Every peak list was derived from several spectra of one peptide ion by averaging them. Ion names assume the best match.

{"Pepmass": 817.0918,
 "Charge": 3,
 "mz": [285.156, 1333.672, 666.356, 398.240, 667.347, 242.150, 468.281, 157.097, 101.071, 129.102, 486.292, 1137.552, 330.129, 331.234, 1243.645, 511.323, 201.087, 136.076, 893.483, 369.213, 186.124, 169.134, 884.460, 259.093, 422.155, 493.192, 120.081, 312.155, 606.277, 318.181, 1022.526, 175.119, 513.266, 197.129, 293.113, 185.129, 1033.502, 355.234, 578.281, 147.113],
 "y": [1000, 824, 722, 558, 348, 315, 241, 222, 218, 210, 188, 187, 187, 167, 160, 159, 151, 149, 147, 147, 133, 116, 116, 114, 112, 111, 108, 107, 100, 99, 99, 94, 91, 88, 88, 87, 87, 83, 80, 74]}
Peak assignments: 101.071 [imm Q]; 129.102 [a1]; 136.076 [imm Y]; 147.113 [y1]; 157.097 [b1]; 169.134 [internal PV-CO]; 185.129 [internal LA]; 197.129 [internal PV]; 201.087 [internal AE]; 242.150 [internal QI]; 259.093 [internal EE]; 285.156 [b2]; 293.113 [internal EY]; 312.155 [internal PVD]; 330.129 [internal AEE]; 355.234 [internal QIL]; 398.240 [b3]; 422.155 [internal EEY]; 493.192 [internal AEEY]; 511.323 [b4]; 666.356 [y6]; 667.347 [y13²⁺]; 893.483 [y9]; 1022.526 [y10]; 1137.552 [y11]; 1333.672 [y13]
Peptide: [+43.0058]-LQILAEEYLPVDEGGIPHDGLK, probability 0.90
Modified residues: carbamylation on the N-terminus
Matched intensity: 78%
Residues the ladder does not order: A5-L9, P10-V11, G14-I16, P17-L21

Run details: The sample was obtained from Escherichia coli. Fragmentation was done with HCD.